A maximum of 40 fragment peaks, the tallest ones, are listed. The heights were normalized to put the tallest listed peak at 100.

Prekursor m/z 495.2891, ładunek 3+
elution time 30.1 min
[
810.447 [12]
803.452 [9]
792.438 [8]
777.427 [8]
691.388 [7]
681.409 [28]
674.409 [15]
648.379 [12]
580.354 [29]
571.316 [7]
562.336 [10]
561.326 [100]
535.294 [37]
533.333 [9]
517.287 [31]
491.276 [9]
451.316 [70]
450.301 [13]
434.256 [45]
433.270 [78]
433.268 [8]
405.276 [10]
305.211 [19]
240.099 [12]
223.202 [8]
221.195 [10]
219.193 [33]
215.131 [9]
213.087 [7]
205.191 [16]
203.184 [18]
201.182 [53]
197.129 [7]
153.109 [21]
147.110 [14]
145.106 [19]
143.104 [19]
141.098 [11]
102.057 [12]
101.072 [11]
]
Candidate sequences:
1. (+304.21)-QQLETEK(+304.21)	0.99
Formula: C50[13C]14H110N16[15N]2O21
Theoretical neutral mass: 1482.8503 Da
Precursor error: -3.3 ppm
Backbone bonds with an ion: 6 of 6
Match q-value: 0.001
Taxon: Homo sapiens
Stretches of unproven order: none
Annotation:
[
810.447 [12] "y4"
803.452 [9] "b4"
792.438 [8] "y4-H2O"
777.427 [8] "?"
691.388 [7] "?"
681.409 [28] "y3"
674.409 [15] "b3"
648.379 [12] "?"
580.354 [29] "y2"
571.316 [7] "?"
562.336 [10] "?"
561.326 [100] "b2"
535.294 [37] "?"
533.333 [9] "a2"
517.287 [31] "y6-H2O(2+)"
491.276 [9] "?"
451.316 [70] "y1"
450.301 [13] "?"
434.256 [45] "?"
433.270 [78] "b1"
433.268 [8] "?"
405.276 [10] "a1"
305.211 [19] "whole tag"
240.099 [12] "?"
223.202 [8] "?"
221.195 [10] "?"
219.193 [33] "?"
215.131 [9] "?"
213.087 [7] "?"
205.191 [16] "?"
203.184 [18] "?"
201.182 [53] "?"
197.129 [7] "?"
153.109 [21] "?"
147.110 [14] "?"
145.106 [19] "?"
143.104 [19] "?"
141.098 [11] "?"
102.057 [12] "?"
101.072 [11] "?"
]

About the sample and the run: Origin (species): Homo sapiens. Conditions of this sample: strain: Calu-3; material: cells. The enzyme used for digestion was trypsin. The instrument in this experiment was TripleTOF 5600.